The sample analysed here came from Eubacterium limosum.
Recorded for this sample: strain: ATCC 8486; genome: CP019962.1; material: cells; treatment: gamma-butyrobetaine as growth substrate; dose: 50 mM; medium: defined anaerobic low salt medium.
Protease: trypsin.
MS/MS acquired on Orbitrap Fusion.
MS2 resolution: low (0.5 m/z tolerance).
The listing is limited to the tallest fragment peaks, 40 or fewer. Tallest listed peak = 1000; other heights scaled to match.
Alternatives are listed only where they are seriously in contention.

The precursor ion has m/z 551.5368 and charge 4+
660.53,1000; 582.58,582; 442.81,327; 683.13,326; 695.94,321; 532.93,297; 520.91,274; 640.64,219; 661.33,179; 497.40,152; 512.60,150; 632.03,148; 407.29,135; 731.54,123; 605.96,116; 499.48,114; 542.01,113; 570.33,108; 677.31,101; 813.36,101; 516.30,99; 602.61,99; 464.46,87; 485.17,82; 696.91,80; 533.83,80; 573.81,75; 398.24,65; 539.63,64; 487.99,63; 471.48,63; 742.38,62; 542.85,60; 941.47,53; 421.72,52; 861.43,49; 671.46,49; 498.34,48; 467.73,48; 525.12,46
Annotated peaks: b4 = 398.24 | b9++ = 407.29 | y11+++ = 421.72 | b10++ = 442.81 | y13+++ = 464.46 | b5 = 485.17 | y8++ = 497.40 | b12++ = 520.91 | b6-NH3 = 525.12 | y9++ = 532.93 | b13++ = 570.33 | y10++ = 582.58 | b14++ = 605.96 | y11++ = 632.03 | y19+++ = 640.64 | y12++ = 660.53 | y20+++ = 683.13 | y13++ = 695.94 | y14++ = 731.54 | b8 = 742.38 | b9 = 813.36 | b18++ = 861.43 | b11 = 941.47
Peptide call: GVQISGEAAAGVVAERPEMFGK (confidence 99%)
Modifications: none
Precursor error: +3.5 ppm
Share of listed intensity explained: 76%
Cleavages seen: 12 of 21
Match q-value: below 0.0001
Protein: Permease (B2M23_17650, A0A0U3FW37)
Protein positions: 26-47
Taxon: Eubacterium limosum
Precursor neutral mass: 2202.118 Da